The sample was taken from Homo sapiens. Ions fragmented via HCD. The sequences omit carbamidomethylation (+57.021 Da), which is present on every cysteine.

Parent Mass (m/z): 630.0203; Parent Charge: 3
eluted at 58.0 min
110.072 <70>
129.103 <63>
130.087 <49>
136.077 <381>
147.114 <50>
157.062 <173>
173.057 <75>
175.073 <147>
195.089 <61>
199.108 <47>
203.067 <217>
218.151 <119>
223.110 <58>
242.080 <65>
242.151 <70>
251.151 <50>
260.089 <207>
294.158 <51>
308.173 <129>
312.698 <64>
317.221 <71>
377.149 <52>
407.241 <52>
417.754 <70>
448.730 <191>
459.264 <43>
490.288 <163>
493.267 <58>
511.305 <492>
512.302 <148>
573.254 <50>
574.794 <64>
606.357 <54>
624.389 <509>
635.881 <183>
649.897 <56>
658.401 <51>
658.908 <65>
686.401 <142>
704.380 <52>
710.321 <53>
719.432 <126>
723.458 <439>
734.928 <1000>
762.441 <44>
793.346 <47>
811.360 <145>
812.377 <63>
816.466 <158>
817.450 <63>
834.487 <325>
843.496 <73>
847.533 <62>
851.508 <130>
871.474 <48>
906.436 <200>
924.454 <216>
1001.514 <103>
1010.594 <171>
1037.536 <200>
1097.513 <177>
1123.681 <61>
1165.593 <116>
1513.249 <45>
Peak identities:
mz,ion
147.114,y1
218.151,y2
317.221,y3
511.305,y5
624.389,y6
312.698,y6^2
723.458,y7
851.508,y8
658.401,y12^2
843.496,y15^2
203.067,b2
573.254,b5
710.321,b6
811.360,b7
924.454,b8
1037.536,b9
1165.593,b10
871.474,b16^2
129.103,y1-H2O
130.087,y1-NH3
834.487,y8-NH3
417.754,y8-NH3^2
649.897,y12-NH3^2
793.346,b7-H2O
906.436,b8-H2O
574.794,b10-NH3^2
175.073,a2
195.089,int GH
242.151,int QI
251.151,int IH
294.158,int GHV
308.173,int LGH
407.241,int VLGH
110.072,Imm-H
658.908,y12^2 iso1
Proposed sequence: SDEQIHTILQVLGHVAK
Match confidence: firm, 99%
Modifications: none
Bonds covered: 12 of 16
Protein's organism: Homo sapiens
Order not fixed by the main ion series: S1-D2, E3-I5, G13-H14